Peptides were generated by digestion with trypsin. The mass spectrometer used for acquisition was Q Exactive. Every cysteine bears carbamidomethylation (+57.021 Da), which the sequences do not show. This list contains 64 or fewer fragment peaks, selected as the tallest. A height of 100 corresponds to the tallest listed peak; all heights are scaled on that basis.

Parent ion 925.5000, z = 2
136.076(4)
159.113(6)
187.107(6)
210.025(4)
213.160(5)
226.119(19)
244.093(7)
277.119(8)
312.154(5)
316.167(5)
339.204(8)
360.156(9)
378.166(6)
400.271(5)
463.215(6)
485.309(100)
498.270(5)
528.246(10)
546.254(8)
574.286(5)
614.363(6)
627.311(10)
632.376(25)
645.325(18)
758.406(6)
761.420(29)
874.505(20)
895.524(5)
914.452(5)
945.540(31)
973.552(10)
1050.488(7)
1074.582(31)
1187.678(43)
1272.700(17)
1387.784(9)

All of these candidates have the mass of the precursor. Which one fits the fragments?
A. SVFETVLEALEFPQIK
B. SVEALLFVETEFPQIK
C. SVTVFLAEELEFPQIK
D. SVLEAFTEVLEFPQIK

A fits best. In terms of matched b and y ions, the counts are 10 for A, 4 for B, 5 for C and 5 for D.

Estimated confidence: 0.99
Fragment assignments:
485.31  y4
1187.68  y10
945.54  y8
1074.58  y9
761.42  y6
632.38  y5
874.51  y7
226.12  PQ internal
645.33  b6-H2O
1387.78  y12
360.16  FET-H2O internal
546.25  b5-H2O
277.12  FE internal
339.20  PQI internal
758.41  b7-H2O
463.22  b4
187.11  b2
159.11  a2
378.17  FET internal
213.16  VL internal
316.17  b3-H2O